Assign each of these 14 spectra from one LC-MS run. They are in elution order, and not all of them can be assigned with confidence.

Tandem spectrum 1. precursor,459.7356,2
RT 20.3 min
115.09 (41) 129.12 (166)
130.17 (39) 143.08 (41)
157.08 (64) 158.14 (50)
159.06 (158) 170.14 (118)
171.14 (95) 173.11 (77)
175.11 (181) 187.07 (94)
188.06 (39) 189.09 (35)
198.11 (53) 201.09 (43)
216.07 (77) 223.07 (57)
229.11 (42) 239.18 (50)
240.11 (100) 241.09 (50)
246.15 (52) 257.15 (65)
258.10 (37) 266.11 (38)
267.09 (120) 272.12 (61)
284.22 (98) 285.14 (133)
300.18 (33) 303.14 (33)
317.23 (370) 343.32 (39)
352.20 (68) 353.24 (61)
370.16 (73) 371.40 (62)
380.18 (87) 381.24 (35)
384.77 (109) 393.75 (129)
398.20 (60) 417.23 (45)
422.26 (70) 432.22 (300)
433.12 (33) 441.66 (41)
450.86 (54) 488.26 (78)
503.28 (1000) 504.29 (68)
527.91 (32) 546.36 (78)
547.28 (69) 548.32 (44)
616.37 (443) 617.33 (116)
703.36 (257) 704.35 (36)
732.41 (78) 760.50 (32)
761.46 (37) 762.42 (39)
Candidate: GGTSLADAAR
Chance of being right: 99%
Annotated peaks:
- 115.09: b_2+
- 157.08: y_1-H2O+
- 175.11: y_1+
- 198.11: b_3-H2O+
- 216.07: b_3+
- 229.11: y_2-NH3+
- 246.15: y_2+
- 285.14: b_4-H2O+
- 303.14: b_4+
- 317.23: y_3+
- 393.75: y_8-H2O++
- 398.20: b_5-H2O+
- 432.22: y_4+
- 433.12: y_4+ isotope
- 503.28: y_5+
- 504.29: y_5+ isotope
- 616.37: y_6+
- 617.33: y_6+ isotope
- 703.36: y_7+
- 704.35: y_7+ isotope

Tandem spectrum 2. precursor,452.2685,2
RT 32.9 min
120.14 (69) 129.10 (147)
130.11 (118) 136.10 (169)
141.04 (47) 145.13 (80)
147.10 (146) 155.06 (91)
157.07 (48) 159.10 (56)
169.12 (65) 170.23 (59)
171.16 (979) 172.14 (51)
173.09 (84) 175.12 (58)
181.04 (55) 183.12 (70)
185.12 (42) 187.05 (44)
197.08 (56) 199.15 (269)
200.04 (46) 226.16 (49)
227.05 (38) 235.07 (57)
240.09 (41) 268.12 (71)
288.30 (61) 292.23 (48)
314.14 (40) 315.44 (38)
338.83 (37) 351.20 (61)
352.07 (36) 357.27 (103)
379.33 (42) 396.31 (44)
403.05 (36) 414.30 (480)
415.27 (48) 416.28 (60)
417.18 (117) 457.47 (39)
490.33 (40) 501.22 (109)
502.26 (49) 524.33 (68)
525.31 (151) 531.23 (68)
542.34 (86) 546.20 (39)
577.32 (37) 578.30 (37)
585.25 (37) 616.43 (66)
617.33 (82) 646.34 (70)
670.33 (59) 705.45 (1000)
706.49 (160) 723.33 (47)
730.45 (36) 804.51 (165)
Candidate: VVYQGPIK
Chance of being right: 95%
Annotated peaks:
- 129.10: y_1-H2O+
- 136.10: Imm-Y
- 147.10: y_1+
- 171.16: a_2+
- 199.15: b_2+
- 357.27: y_3+
- 396.31: y_4-H2O+
- 414.30: y_4+
- 415.27: y_4+ isotope
- 490.33: b_4+
- 524.33: y_5-H2O+
- 525.31: y_5-NH3+
- 542.34: y_5+
- 705.45: y_6+
- 706.49: y_6+ isotope
- 804.51: y_7+

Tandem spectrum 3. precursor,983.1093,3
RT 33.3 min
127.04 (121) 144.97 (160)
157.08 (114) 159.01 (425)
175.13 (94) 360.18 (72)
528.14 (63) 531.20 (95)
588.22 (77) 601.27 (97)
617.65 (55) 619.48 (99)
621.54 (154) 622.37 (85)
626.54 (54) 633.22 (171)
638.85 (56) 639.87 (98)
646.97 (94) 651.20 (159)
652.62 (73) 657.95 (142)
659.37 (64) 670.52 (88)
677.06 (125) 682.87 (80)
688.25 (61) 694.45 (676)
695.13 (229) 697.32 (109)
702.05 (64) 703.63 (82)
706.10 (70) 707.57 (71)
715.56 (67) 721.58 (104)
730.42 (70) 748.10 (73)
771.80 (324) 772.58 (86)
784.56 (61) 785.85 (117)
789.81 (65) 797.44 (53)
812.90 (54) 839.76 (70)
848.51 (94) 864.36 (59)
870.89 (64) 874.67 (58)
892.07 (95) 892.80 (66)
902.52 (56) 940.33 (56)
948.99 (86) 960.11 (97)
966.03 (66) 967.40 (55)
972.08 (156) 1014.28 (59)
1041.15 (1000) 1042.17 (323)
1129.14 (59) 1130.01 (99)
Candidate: not identified

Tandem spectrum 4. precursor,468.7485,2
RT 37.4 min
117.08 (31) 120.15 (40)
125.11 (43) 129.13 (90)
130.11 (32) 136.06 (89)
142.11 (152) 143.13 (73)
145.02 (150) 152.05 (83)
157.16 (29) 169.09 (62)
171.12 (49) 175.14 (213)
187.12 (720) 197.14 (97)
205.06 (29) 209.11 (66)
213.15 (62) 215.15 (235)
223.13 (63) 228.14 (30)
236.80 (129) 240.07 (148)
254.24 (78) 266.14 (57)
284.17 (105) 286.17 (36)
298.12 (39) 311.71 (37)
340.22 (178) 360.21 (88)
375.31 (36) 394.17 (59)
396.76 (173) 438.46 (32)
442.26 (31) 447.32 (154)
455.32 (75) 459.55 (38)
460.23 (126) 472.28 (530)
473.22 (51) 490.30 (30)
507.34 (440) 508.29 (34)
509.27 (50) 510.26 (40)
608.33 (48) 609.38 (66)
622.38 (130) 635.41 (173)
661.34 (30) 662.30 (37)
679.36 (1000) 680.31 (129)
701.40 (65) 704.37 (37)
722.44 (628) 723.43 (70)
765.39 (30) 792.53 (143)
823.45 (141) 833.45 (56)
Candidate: unknown

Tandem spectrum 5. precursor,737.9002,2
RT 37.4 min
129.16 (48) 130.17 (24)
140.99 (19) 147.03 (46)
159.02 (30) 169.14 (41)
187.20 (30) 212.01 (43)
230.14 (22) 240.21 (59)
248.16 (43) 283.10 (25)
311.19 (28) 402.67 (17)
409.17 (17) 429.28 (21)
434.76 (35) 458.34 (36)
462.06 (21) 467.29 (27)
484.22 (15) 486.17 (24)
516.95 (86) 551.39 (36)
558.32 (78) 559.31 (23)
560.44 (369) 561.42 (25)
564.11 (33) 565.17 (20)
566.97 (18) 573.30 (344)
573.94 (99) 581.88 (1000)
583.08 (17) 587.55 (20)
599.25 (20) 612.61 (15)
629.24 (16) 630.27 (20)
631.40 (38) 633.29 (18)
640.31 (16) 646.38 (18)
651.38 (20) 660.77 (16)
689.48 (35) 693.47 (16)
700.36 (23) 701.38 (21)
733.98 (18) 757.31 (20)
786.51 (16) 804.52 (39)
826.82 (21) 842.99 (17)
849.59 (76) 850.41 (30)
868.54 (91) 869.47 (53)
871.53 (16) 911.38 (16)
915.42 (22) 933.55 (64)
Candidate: unidentified

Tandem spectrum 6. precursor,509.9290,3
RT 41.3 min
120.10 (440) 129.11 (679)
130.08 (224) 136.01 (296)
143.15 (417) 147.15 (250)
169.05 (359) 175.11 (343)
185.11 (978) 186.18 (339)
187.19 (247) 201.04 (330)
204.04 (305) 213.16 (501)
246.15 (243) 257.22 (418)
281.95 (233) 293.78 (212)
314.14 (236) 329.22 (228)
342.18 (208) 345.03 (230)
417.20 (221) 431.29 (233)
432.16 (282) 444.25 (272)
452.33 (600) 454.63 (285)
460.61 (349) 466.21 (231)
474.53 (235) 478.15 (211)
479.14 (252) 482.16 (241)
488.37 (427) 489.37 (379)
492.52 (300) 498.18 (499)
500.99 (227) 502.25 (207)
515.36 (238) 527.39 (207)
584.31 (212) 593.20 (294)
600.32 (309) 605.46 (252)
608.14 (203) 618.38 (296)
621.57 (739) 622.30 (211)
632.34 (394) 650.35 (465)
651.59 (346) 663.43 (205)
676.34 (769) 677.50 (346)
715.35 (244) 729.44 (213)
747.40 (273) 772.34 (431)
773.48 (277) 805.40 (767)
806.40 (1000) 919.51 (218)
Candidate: unknown

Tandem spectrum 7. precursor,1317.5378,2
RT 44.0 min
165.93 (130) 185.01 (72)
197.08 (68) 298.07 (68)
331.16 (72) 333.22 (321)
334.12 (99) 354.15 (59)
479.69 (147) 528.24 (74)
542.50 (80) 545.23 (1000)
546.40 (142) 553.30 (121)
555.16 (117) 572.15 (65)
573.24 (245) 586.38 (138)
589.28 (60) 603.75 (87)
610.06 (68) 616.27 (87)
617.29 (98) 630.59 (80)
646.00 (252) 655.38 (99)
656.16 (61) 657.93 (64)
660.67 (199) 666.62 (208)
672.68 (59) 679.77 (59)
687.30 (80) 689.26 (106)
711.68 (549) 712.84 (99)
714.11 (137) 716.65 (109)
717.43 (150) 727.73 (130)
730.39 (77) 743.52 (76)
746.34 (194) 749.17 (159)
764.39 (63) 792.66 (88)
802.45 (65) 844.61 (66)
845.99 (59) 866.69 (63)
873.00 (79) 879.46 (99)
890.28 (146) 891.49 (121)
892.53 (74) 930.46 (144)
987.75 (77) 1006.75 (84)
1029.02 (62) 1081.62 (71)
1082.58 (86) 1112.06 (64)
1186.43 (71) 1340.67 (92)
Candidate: no peptide assigned

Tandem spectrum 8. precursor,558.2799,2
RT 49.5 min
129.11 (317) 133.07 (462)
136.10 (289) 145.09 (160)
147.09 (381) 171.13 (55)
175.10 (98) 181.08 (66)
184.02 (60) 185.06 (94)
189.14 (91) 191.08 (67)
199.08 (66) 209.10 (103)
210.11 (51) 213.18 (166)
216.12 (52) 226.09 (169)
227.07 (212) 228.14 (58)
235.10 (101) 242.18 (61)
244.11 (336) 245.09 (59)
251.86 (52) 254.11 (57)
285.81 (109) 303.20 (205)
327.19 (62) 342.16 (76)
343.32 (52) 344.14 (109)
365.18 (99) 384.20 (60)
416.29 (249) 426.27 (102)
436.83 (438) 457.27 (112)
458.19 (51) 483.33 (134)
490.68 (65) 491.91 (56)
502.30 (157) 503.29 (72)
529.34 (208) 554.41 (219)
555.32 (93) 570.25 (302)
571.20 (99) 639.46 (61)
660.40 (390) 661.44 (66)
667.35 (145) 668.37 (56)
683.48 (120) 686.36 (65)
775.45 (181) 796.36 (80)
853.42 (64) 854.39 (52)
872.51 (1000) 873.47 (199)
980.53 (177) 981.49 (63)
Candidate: DQPDMLIGAR
Chance of being right: 99%
Annotated peaks:
- 175.10: y_1+
- 216.12: a_2+
- 226.09: b_2-H2O+
- 227.07: b_2-NH3+
- 244.11: b_2+
- 303.20: y_3+
- 416.29: y_4+
- 436.83: y_8++
- 529.34: y_5+
- 570.25: b_5-NH3+
- 571.20: b_5-NH3+ isotope
- 660.40: y_6+
- 661.44: y_6+ isotope
- 775.45: y_7+
- 796.36: b_7-NH3+
- 853.42: b_8-NH3+
- 872.51: y_8+
- 873.47: y_8+ isotope

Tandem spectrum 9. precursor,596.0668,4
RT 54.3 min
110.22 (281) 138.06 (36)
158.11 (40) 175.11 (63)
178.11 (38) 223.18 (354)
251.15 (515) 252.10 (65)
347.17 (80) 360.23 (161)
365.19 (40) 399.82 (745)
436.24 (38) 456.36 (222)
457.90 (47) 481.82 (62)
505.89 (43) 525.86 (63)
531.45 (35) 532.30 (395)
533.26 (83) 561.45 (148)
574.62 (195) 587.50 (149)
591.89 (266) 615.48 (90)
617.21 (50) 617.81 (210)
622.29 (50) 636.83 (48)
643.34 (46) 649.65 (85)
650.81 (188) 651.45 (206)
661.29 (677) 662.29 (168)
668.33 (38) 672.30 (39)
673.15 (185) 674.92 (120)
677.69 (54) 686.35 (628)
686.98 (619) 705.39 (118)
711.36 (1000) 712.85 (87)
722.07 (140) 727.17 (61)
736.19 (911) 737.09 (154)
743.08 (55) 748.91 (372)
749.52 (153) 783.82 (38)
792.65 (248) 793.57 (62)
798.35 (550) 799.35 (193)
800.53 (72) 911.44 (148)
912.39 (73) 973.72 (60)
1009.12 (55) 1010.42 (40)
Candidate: unassigned

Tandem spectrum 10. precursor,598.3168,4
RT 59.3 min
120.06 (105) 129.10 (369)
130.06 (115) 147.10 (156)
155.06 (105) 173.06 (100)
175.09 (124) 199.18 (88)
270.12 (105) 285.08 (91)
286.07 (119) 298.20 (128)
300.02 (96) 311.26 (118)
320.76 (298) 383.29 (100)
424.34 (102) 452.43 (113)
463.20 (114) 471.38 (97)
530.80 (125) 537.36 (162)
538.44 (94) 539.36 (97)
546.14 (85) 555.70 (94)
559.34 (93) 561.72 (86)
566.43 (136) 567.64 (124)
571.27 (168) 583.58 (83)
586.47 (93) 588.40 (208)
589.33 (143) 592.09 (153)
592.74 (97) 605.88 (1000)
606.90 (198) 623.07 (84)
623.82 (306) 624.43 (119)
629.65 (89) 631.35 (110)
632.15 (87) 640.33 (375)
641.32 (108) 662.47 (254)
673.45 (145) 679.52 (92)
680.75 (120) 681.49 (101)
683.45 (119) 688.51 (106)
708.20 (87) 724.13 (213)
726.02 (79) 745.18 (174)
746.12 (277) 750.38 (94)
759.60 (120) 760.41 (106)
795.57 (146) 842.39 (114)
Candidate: unknown

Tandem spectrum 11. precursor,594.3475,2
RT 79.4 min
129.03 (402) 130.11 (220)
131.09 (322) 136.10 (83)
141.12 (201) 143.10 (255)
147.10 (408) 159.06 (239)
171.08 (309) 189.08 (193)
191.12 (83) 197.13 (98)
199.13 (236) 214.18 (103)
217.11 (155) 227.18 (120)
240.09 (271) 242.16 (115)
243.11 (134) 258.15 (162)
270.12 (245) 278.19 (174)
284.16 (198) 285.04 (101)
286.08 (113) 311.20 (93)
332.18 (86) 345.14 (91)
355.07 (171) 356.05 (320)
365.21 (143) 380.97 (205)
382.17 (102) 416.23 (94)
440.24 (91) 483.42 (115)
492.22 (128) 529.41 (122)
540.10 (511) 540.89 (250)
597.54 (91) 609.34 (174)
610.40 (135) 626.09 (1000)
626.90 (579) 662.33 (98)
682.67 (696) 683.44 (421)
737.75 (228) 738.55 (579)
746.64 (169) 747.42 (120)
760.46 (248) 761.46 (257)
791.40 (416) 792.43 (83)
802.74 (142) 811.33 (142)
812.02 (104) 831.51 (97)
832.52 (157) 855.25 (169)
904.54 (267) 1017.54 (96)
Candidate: VALLEELATTK
Chance of being right: 75%
Annotated peaks:
- 129.03: y_1-H2O+
- 143.10: a_2+
- 147.10: y_1+
- 171.08: b_2+
- 284.16: b_3+
- 332.18: y_3-NH3+ or y_6++
- 662.33: y_6+
- 791.40: y_7+
- 792.43: y_7+ isotope
- 904.54: y_8+
- 1017.54: y_9+

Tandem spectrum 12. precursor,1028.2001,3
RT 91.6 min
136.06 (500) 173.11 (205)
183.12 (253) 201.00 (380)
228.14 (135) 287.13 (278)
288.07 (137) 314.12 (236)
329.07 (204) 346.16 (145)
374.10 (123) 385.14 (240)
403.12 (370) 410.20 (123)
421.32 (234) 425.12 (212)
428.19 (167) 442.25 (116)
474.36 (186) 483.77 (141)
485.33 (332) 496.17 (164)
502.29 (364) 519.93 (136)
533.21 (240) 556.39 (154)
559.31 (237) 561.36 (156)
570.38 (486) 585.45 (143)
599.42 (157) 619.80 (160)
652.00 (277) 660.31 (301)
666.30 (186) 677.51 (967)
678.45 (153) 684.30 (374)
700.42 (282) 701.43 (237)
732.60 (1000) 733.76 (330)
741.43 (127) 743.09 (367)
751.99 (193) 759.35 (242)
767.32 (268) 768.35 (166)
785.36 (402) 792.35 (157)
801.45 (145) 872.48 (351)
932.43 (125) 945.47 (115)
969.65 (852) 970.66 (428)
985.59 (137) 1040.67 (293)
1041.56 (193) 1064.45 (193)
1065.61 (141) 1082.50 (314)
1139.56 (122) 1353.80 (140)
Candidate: GVFVASQEASRYMGEGSRIINIGSVVAER
Chance of being right: 25%
Other possibilities: DGAIREEIASIAANM[+15.9949]VALTALNEGPSSPIR (confidence 10%)
Different peptides fit this precursor.
Annotated peaks (best match):
- 136.06: Imm-Y
- 385.14: b_4-H2O+
- 403.12: b_4+
- 474.36: y_4+ or b_5+
- 556.39: y_5-NH3+
- 561.36: b_6+
- 660.31: y_6+
- 700.42: y_7-NH3+
- 751.99: b_21+++
- 801.45: b_8-NH3+
- 872.48: b_9-NH3+
- 1040.67: y_10-NH3+
- 1041.56: y_10-NH3+ isotope

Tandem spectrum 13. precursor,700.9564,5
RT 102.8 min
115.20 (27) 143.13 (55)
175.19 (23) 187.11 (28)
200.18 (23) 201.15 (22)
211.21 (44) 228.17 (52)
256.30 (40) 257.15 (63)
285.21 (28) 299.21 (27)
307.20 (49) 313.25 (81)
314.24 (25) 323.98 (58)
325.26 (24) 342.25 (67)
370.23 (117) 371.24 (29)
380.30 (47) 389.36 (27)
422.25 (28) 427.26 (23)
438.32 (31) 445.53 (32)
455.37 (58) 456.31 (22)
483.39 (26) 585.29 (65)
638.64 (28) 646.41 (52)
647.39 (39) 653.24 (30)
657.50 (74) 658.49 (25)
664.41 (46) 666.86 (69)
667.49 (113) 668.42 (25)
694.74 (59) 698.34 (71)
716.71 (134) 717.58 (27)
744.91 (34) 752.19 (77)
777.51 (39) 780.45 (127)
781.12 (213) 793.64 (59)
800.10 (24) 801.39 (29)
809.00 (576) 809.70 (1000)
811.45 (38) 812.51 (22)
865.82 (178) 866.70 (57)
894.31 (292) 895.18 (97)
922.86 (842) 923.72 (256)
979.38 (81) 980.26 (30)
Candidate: HATPGVTLISPPPHHDIYSIEDLAQLIYDC[+57.0215]K
Chance of being right: 90%
Annotated peaks:
- 307.20: y_2+
- 422.25: y_3+
- 585.29: y_4+
- 646.41: b_7-H2O+
- 664.41: b_7+
- 698.34: y_5+
- 809.70: y_20+++
- 811.45: y_6+
- 812.51: y_6+ isotope
- 922.86: y_15++

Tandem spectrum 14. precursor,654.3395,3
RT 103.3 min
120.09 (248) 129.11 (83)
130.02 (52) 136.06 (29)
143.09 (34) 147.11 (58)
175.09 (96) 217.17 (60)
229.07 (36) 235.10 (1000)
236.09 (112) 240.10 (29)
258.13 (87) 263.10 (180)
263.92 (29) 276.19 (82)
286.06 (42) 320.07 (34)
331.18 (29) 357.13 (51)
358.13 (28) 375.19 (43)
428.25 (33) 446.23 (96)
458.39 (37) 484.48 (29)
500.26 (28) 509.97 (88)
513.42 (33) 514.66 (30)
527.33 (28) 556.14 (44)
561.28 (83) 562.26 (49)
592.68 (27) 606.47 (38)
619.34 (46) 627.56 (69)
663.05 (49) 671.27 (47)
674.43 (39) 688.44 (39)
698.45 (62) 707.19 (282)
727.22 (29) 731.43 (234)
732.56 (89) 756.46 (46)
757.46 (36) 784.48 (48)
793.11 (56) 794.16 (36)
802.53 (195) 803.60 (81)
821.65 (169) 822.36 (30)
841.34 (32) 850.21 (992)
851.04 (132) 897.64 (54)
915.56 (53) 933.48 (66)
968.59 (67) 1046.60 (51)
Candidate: unknown

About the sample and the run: The study's record names Rhizobium sp. Leaf68 and Sphingomonas sp. Leaf257. Two leaf commensal bacteria, Sphingomonas Leaf257 and Rhizobium Leaf68, were recovered from Arabidopsis phyllosphere after mono- or co-colonization and their proteomes compared. Growth on agar served as a reference to in planta conditions. The aim was to test whether co-occurrence shifts proteome allocation. Enzymatic digestion was performed using trypsin. Acquisition: HCD on Orbitrap Fusion. Fragment m/z values are accurate only to about 0.5.